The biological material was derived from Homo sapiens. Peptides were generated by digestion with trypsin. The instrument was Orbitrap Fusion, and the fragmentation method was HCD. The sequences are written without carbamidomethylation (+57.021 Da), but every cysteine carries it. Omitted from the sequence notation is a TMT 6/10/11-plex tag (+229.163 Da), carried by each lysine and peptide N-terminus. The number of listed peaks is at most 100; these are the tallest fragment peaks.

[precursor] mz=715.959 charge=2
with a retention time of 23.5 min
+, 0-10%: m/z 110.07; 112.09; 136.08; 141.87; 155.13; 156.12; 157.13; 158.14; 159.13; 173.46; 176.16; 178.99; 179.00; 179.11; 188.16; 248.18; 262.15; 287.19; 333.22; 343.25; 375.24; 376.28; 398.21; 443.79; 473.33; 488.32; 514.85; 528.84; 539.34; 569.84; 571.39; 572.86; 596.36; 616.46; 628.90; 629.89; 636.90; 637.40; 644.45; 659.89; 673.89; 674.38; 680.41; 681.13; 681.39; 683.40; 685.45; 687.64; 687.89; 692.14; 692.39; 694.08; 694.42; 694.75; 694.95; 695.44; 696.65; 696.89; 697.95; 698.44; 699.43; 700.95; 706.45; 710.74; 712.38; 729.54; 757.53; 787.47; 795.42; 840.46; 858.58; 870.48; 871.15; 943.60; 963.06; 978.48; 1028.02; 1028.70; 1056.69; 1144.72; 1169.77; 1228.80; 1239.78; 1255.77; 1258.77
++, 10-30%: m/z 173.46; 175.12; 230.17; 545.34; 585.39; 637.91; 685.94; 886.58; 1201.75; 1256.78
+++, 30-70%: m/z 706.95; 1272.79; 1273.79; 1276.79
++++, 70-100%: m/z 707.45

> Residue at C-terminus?
R, that is, arginine.

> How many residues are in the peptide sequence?
Length: 9 residues.

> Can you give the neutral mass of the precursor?
1429.903 Da, the result of (m/z minus 1.00728) times 2.

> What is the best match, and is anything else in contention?
GKLEGLLSR
Reliability: 99%
Other contenders: none found

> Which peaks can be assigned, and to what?
112.09 = imm. R-17, 175.12 = y1, 230.17 = whole tag, 262.15 = y2, 287.19 = b1, 375.24 = y3, 443.79 = b4^2, 488.32 = y4, 528.84 = b6^2, 545.34 = y5, 572.86 = y8^2, 585.39 = b7^2, 616.46 = a2, 628.90 = b8^2, 644.45 = b2, 674.38 = y6, 706.95 = precursor-18^2, 707.45 = precursor-17^2, 729.54 = a3, 757.53 = b3, 787.47 = y7, 858.58 = a4, 886.58 = b4, 943.60 = b5, 1056.69 = b6, 1144.72 = y8, 1169.77 = b7, 1239.78 = b8-17